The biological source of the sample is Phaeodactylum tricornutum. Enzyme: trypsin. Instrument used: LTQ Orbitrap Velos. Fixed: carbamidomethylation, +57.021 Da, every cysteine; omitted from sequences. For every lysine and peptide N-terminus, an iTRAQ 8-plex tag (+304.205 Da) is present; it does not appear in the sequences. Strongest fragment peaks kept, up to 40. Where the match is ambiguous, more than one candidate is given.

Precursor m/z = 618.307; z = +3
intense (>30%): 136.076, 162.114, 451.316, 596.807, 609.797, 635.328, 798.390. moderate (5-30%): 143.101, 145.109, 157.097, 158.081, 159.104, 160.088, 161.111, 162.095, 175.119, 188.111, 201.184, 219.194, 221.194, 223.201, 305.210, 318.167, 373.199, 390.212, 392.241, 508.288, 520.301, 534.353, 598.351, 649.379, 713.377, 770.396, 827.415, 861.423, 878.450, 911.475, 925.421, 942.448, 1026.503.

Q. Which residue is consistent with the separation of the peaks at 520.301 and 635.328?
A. With a residue mass of 115.027, aspartate (D) matches the gap of 115.027.

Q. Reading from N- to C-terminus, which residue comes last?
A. K, that is, lysine.

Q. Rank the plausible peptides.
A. SQDYLDNDM[Oxidation]K - 99%

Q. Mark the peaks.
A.
Imm-Y 136.08
whole tag 305.21
b1 392.24
y1 451.32
b2 520.30
y2-CH4SO 534.35
y2 598.35
y7^2 609.80
b3 635.33
y3-CH4SO 649.38
y3 713.38
a4 770.40
b4 798.39
y4 827.42
y5-CH4SO 878.45
b5 911.48
y5-NH3 925.42
y5 942.45
b6 1026.50

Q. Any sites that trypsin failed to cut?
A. No missed cleavages.

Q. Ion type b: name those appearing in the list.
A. b1, b2, b3, b4, b5 and b6.